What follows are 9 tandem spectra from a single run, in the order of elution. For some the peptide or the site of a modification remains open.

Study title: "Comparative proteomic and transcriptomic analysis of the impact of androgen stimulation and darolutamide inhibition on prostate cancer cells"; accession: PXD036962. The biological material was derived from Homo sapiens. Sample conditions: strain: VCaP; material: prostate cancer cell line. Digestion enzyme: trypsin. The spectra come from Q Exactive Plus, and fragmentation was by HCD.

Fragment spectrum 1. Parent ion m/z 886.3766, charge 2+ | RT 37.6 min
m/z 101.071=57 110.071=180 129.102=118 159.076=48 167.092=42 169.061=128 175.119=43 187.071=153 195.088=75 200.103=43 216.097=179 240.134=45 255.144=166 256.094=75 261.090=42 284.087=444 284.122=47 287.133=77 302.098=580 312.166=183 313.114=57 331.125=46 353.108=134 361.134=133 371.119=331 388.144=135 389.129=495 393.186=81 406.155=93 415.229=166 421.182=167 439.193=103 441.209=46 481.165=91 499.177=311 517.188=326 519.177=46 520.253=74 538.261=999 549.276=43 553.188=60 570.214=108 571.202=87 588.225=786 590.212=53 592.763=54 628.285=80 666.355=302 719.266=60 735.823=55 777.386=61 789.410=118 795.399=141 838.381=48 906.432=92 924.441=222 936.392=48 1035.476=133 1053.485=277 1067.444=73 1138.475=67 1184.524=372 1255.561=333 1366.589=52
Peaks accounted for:
mz,ion
255.144,y2
312.166,y3
441.209,y4
538.261,y5
666.355,y6
795.399,y7
924.441,y8
1053.485,y9
1184.524,y10
592.763,y10++
1255.561,y11
628.285,y11++
735.823,y13++
187.071,b2
302.098,b3
389.129,b4
517.188,b5
588.225,b6
719.266,b7
520.253,y5-H2O
777.386,y7-H2O
906.432,y8-H2O
1035.476,y9-H2O
1366.589,y12-NH3
169.061,b2-H2O
284.087,b3-H2O
371.119,b4-H2O
499.177,b5-H2O
570.214,b6-H2O
571.202,b6-NH3
159.076,a2
361.134,a4
167.092,internal GH-CO
195.088,internal GH
200.103,internal QA
216.097,internal SQ
261.090,internal ME
284.122,internal PEG
287.133,internal SQA
313.114,internal DSQ-H2O
331.125,internal DSQ
421.182,internal PEGH
519.177,internal MEEE
101.071,imm(Q)
110.071,imm(H)
ID: [Formyl]-GTDSQAMEEEKPEGHV, probability 90%
Formula: C71H110N20O31S | Neutral mass: 1770.739 Da

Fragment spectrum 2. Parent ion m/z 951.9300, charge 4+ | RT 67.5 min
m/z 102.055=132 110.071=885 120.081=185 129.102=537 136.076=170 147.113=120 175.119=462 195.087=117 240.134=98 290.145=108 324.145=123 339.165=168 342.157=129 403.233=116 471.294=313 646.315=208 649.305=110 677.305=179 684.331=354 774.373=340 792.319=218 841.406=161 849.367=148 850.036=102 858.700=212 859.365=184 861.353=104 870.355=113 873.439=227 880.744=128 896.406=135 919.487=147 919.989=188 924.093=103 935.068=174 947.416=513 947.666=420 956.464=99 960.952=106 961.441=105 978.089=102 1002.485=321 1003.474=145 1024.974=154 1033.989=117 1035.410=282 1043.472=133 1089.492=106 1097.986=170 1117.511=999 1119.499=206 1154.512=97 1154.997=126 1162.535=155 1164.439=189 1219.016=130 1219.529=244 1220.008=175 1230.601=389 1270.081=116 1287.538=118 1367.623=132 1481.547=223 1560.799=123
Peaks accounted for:
mz,ion
175.119,y1
290.145,y2
403.233,y3
646.315,y5
774.373,y6
873.439,y7
1002.485,y8
1117.511,y9
1230.601,y10
684.331,y11++
960.952,y16++
1024.974,y17++
1089.492,y18++
841.406,y21+++
1154.997,b21++
1219.529,b22++
935.068,b25+++
978.089,b26+++
1367.623,y23-H2O++
339.165,b3-H2O
677.305,b6-H2O
792.319,b7-H2O
1035.410,b10-H2O
1164.439,b11-H2O
870.355,b16-NH3++
102.055,a1
947.416,precursor-H2O++++
947.666,precursor-NH3++++
110.071,imm(H)
ID: ELNSNHDGADETSEKEQQ[Ammonia-loss]EAIEHIDEVQNEIDR, probability 35%; else something else, probability 65%
Neutral mass: 3803.691 Da

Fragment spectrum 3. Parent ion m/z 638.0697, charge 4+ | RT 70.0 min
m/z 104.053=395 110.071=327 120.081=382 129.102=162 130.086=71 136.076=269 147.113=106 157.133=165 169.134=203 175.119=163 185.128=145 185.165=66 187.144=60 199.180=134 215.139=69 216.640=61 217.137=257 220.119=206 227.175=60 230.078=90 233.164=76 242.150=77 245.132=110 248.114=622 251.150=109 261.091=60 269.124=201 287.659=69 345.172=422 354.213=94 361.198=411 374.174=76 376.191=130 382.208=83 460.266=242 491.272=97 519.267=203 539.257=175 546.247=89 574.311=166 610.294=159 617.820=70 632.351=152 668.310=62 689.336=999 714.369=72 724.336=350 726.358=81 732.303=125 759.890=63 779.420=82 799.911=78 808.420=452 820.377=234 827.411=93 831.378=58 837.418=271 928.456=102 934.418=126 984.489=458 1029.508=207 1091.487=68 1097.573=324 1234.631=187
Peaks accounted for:
mz,ion
175.119,y1
376.191,y3
539.257,y4
610.294,y5
724.336,y6
837.418,y7
984.489,y8
1097.573,y9
1234.631,y10
617.820,y10++
759.890,y13++
808.420,y14++
689.336,b6
345.172,b6++
820.377,b7
934.418,b8
799.911,y14-NH3++
248.114,b2-H2O
361.198,b3-H2O
460.266,b4-H2O
574.311,b5-H2O
287.659,b5-H2O++
251.150,internal HI
269.124,internal NPG
382.208,internal PGNL
519.267,internal PGNLH
632.351,internal PGNLHL
104.053,imm(M)
110.071,imm(H)
120.081,imm(F)
136.076,imm(Y)
ID: QHIVND[Dehydrated]MNPGNLHLFINAYNSR, probability 50%; else something else, probability 50%
Neutral mass: 2548.250 Da

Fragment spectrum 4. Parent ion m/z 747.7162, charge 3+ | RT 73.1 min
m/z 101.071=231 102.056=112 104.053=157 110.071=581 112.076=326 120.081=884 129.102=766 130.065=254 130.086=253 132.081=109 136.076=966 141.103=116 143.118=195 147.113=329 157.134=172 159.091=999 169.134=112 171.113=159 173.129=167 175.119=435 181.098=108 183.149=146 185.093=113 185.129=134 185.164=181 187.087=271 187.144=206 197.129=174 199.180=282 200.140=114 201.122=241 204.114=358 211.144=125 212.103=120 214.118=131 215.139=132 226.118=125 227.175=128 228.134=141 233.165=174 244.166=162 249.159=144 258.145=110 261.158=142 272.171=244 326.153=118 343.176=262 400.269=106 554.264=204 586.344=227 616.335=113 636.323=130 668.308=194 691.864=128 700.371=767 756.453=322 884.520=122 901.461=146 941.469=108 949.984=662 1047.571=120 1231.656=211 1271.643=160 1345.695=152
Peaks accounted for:
mz,ion
175.119,y1
272.171,y2
400.269,y3
586.344,y4
756.453,y6
884.520,y7
1047.571,y8
1231.656,y10
616.335,y10++
1345.695,y11
901.461,y15++
949.984,y16++
343.176,b2
554.264,b9++
941.469,y16-NH3++
326.153,b2-NH3
212.103,b3-NH3++
187.087,a1
668.308,internal PPMIDN
101.071,imm(Q)
104.053,imm(M)
136.076,imm(Y)
159.091,imm(W)
ID: [Formyl]-WKPPMIDNPSYQGIWKPR, probability 85%; else something else, probability 15%
Formula: C105H153N27O26S | Neutral mass: 2240.127 Da

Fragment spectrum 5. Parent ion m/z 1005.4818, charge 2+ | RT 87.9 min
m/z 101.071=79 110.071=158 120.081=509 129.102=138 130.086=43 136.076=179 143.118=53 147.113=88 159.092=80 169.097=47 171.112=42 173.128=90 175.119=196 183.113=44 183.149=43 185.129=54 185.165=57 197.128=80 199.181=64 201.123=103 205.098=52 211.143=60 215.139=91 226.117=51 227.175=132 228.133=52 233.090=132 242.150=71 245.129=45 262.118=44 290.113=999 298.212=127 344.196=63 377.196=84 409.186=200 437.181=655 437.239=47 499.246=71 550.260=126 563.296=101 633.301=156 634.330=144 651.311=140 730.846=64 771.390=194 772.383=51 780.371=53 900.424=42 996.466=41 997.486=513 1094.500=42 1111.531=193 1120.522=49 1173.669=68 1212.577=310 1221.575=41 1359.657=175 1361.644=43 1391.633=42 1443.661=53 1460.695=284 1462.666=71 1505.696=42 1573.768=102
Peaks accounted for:
mz,ion
175.119,y1
377.196,y3
563.296,y5
634.330,y6
771.390,y7
900.424,y8
997.486,y9
499.246,y9++
1111.531,y10
1212.577,y11
1359.657,y12
1460.695,y13
730.846,y13++
1573.768,y14
233.090,b2
290.113,b3
437.181,b4
550.260,b5
651.311,b6
1094.500,y10-NH3
1443.661,y13-NH3
633.301,b6-H2O
780.371,b7-H2O
205.098,a2
262.118,a3
409.186,a4
996.466,precursor-H2O++
143.118,internal VA-CO
171.112,internal VA
197.128,internal IT-H2O
215.139,internal IT
110.071,imm(H)
120.081,imm(F)
ID: [Formyl]-GFGFITFTNPEHASVAMR, probability 90%
Formula: C91H132N24O26S | Neutral mass: 2008.949 Da

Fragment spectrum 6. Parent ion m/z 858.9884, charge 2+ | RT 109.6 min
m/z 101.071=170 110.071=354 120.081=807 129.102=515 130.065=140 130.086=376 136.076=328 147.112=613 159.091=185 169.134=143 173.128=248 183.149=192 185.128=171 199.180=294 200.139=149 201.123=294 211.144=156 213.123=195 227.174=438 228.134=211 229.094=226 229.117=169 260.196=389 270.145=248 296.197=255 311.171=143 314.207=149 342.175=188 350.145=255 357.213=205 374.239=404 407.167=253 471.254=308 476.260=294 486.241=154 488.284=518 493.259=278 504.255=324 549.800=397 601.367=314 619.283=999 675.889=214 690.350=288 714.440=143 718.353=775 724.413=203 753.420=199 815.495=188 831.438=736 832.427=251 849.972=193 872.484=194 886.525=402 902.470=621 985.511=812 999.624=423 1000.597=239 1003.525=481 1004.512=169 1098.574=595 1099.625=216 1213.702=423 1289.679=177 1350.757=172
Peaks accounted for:
mz,ion
147.112,y1
260.196,y2
374.239,y3
488.284,y4
601.367,y5
714.440,y6
815.495,y7
886.525,y8
999.624,y9
1213.702,y11
1350.757,y12
675.889,y12++
724.413,y13++
213.123,b2
270.145,b3
504.255,b5
619.283,b6
718.353,b7
831.438,b8
902.470,b9
1003.525,b10
129.102,y1-H2O
130.086,y1-NH3
357.213,y3-NH3
471.254,y4-NH3
486.241,b5-H2O
985.511,b10-H2O
493.259,b10-H2O++
1098.574,b11-H2O
549.800,b11-H2O++
185.128,a2
476.260,a5
849.972,precursor-H2O++
199.180,internal LL-CO
200.139,internal LN-CO
227.174,internal LL
228.134,internal LN
229.094,internal NN
342.175,internal LNN
350.145,internal PHD
407.167,internal GPHD
110.071,imm(H)
ID: [Formyl]-AIGPHDVLATLLNNLK, probability 85%; else something else, probability 15%
Formula: C77H129N21O23 | Neutral mass: 1715.962 Da

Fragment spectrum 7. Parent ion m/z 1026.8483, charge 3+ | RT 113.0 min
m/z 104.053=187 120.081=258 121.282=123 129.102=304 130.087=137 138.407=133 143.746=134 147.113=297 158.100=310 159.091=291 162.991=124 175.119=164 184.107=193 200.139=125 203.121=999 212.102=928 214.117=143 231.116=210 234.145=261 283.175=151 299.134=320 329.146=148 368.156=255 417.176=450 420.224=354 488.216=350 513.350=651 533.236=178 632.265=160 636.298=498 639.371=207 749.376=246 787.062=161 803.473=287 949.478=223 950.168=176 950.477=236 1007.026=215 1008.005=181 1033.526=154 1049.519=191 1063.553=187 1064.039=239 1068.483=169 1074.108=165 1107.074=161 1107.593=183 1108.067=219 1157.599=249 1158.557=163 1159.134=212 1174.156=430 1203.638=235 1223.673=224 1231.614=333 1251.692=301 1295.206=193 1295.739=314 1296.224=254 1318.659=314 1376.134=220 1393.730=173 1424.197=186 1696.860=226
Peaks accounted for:
mz,ion
147.113,y1
234.145,y2
420.224,y3
636.298,y5
749.376,y6
1007.026,y18++
1063.553,y19++
1107.074,y20++
1157.599,y21++
1424.197,y26++
231.116,b2
129.102,y1-H2O
130.087,y1-NH3
203.121,a2
104.053,imm(M)
120.081,imm(F)
159.091,imm(W)
ID: MVPN[Deamidated]SSFTSLSSAAIDHQIEVLLSEWSK selected as M+1, probability 50%; else MVPNSSFTSLSSAAIDHQIEVLLSEWSK selected as M+2, probability 40%
Deamidation and a 13C precursor both add about 1 Da.
Neutral mass: 3077.523 Da (M+1 peak)

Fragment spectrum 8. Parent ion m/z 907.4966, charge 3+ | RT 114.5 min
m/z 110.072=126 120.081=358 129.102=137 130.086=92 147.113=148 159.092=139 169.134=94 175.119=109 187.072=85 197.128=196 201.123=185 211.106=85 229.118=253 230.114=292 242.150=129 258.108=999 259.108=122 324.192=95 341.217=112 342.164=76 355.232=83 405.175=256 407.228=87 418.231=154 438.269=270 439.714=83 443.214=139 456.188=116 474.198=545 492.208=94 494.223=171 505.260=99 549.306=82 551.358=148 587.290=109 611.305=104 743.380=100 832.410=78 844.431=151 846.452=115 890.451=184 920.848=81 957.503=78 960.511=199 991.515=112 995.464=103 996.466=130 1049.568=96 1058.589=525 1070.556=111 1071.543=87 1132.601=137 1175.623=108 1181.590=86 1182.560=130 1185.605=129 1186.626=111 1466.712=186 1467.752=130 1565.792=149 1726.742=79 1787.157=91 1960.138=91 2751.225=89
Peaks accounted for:
mz,ion
147.113,y1
407.228,y3
549.306,y5
743.380,y7
844.431,y8
957.503,y9
1185.605,y11
229.118,b2
995.464,b10
129.102,y1-H2O
130.086,y1-NH3
211.106,b2-H2O
324.192,b3-H2O
890.451,b9-H2O
201.123,a2
110.072,imm(H)
996.466,b10 isotope
ID: EVLAGDSVHSLLSILDIITGHAAPYK selected as M+1, probability 90%
Formula: C123H199N31O38 | Neutral mass: 2719.468 Da (M+1 peak)

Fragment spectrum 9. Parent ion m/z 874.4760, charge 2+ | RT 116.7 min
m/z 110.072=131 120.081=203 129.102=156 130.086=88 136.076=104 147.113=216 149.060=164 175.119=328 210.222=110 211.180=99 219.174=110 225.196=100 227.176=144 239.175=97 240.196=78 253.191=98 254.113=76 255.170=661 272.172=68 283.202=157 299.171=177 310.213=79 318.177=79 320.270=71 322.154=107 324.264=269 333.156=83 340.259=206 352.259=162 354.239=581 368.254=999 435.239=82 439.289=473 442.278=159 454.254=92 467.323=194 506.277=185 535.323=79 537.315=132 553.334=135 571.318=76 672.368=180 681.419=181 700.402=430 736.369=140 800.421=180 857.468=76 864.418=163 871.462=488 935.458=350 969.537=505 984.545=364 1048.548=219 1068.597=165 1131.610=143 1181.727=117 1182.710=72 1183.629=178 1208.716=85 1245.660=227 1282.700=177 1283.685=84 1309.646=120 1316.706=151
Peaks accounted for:
mz,ion
175.119,y1
322.154,y2
435.239,y3
506.277,y4
736.369,y6
864.418,y7
935.458,y8
1048.548,y9
1309.646,y11
255.170,b2
368.254,b3
439.289,b4
553.334,b5
700.402,b6
442.278,y4-CH4SO
571.318,y5-CH4SO
672.368,y6-CH4SO
800.421,y7-CH4SO
871.462,y8-CH4SO
984.545,y9-CH4SO
1131.610,y10-CH4SO
1245.660,y11-CH4SO
535.323,b5-H2O
227.176,a2
340.259,a3
299.171,internal LAN
333.156,internal ANF
120.081,imm(F)
ID: [Formyl]-ILLANFLAQTEALM[Oxidation]R, probability 90%
Formula: C78H130N20O23S | Neutral mass: 1746.937 Da